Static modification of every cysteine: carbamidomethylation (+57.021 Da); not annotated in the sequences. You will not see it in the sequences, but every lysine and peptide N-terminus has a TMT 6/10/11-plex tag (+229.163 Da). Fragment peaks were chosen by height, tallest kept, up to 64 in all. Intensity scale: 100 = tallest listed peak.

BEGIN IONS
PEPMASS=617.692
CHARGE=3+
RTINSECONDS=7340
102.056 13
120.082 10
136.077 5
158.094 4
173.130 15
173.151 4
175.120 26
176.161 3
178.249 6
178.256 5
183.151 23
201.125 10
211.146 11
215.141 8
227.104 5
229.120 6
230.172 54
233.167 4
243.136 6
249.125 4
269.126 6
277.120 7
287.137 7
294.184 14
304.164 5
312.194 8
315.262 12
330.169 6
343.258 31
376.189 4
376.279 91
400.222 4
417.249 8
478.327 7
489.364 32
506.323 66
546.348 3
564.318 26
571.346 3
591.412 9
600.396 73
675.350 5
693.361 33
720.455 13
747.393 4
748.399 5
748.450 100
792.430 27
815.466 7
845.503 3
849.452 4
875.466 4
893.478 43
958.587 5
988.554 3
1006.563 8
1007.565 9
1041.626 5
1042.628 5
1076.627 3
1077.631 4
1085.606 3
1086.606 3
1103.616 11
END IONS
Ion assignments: 748.450 -> b(4) | 506.323 -> b(2) | 230.172 -> tag ion | 893.478 -> y(7) | 693.361 -> y(5) | 343.258 -> b(1) | 792.430 -> y(6) | 564.318 -> y(4) | 175.120 -> y(1) | 183.151 -> internal-PL-CO | 173.130 -> internal-TV-CO | 294.184 -> internal-PLT-H2O | 102.056 -> immonium E | 720.455 -> a(4) | 315.262 -> a(1) | 211.146 -> internal-PL | 1103.616 -> y(9) | 201.125 -> internal-TV | 120.082 -> immonium F | 591.412 -> a(3) | 1007.565 -> y(8) isotope | 1006.563 -> y(8) | 215.141 -> internal-LT | 417.249 -> y(3) | 312.194 -> internal-PLT | 277.120 -> internal-EF | 287.137 -> y(2)-NH3 | 478.327 -> a(2) | 229.120 -> internal-VE | 243.136 -> internal-IE | 330.169 -> internal-TVE | 1042.628 -> b(7)-H2O isotope | 227.104 -> internal-EP | 1041.626 -> b(7)-H2O | 304.164 -> y(2) | 958.587 -> b(6) | 675.350 -> y(5)-H2O | 136.077 -> immonium Y | 249.125 -> internal-EF-CO | 875.466 -> y(7)-H2O | 376.189 -> internal-VEF | 400.222 -> y(3)-NH3 | 158.094 -> y(1)-NH3 | 988.554 -> y(8)-H2O | 845.503 -> b(5) | 1086.606 -> y(9)-H2O isotope | 1085.606 -> y(9)-H2O
Best match: IYIEPLTVEFLER, probability 99%
PTMs: only the fixed ones | Calculated monoisotopic mass: 1850.0392 Da | Explained intensity: 73% | Source protein: Carbamoyl phosphate synthase large chain (carB, B8FT10) | Location: 70-82 | Precursor neutral mass: 1850.054 Da | Order not fixed by the main ion series: I3-E4

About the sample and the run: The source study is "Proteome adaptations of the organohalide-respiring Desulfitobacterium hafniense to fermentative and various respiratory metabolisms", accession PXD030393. organism=Desulfitobacterium hafniense DCB-2. The sample: strain: DCB-2; material: cells; extract: OFF-Gel peptide fraction; fraction: 01. Enzyme used for proteolysis: trypsin. MS instrument: Orbitrap Fusion Lumos | fragmentation: HCD.